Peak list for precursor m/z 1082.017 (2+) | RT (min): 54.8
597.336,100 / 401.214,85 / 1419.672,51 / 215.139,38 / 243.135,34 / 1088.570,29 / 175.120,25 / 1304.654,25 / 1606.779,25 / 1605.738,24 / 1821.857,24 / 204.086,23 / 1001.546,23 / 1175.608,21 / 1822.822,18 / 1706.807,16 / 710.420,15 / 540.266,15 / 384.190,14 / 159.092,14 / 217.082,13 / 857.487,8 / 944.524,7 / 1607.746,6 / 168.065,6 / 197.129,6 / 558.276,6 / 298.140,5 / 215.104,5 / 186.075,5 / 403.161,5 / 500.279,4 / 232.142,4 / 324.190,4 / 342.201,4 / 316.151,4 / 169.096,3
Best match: EIVDTWDESSGSFLPVPER (0.99)
Elemental formula: C96H143N23O34
Monoisotopic mass: 2162.0168 Da
Explained intensity: 87%
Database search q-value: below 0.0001
Protein match: Collagen alpha-1(VII) chain (Col7a1, Q63870)
Location: 1952-1970
Organism: Mus musculus
Precursor neutral mass: 2162.019 Da
Stretches of unproven order: E1-I2, P17-E18
Assigned peaks: y5 597.336, y3 401.214, y13 1419.672, a2 215.139, b2 243.135, y10 1088.570, y1 175.120, y12 1304.654, y14 1605.738, y16 1821.857, y9 1001.546, y11 1175.608, y15 1706.807, y6 710.420, b5-18 540.266, y3-17 384.190, Imm-W 159.092, internal DT 217.082, y7 857.487, y8 944.524, internal PV 197.129, b5 558.276, internal VDT-18 298.140, internal VD 215.104, internal DTW 403.161, y4 500.279, b3-18 324.190, b3 342.201, internal VDT 316.151

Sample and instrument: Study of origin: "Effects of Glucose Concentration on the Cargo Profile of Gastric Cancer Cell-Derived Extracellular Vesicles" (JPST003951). The biological source of the sample is Mus musculus. Enzymatic digestion was performed using trypsin. The instrument used was Q Exactive.